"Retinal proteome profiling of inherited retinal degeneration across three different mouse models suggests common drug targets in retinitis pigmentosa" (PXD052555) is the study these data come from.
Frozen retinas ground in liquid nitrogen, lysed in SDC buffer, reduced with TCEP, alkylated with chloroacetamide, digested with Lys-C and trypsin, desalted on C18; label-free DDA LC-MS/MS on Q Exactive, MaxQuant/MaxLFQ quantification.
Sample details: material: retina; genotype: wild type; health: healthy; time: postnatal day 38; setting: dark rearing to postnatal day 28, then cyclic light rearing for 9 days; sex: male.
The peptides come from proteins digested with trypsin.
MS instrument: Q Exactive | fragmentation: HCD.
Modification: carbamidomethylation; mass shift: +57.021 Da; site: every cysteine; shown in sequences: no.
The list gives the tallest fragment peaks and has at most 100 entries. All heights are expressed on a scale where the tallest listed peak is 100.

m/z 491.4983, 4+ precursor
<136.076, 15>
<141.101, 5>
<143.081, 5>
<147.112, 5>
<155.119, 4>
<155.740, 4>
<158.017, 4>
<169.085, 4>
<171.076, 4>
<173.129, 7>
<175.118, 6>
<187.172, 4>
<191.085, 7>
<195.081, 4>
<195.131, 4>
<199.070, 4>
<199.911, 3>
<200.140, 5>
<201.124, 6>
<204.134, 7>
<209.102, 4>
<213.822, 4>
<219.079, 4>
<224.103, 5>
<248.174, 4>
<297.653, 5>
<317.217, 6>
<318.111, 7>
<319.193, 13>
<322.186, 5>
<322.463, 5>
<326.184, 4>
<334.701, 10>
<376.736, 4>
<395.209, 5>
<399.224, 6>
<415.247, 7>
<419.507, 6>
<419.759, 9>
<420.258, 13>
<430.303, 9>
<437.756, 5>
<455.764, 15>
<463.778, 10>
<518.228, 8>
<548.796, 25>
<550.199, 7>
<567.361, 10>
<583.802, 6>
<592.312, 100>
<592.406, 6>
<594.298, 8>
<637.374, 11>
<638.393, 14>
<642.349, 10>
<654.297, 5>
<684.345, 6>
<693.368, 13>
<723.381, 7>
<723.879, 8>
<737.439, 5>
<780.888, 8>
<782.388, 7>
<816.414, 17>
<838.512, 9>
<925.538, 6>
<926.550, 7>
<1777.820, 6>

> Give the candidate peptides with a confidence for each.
{"ISMADYVSGELEHVTRR": 0.99}

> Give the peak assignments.
136.08 is imm(Y) | 173.13 is a2 | 175.12 is y1 | 191.09 is int SM-CO | 201.12 is b2 | 219.08 is int SM | 318.11 is int MAD | 326.18 is y5-NH3++ | 334.70 is y5++ | 395.21 is y10+++ | 399.22 is y6++ | 415.25 is y3-NH3 | 455.76 is y7++ | 518.23 is b5 | 548.80 is y9++ | 583.80 is y10-NH3++ | 592.31 is y10++ | 723.38 is y12++ | 723.88 is y12++ iso1 | 780.89 is y13++ | 816.41 is y14++

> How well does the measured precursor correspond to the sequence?
Against the calculated m/z of 491.4980, the error is +0.6 ppm.

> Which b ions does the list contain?
b2 and b5.

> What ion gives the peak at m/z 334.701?
m/z: 334.701 | Ion: y5++ | Description: the last 5 residues (HVTRR), charge 2+

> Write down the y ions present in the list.
y1, y5, y6, y7, y9, y10, y12, y13 and y14.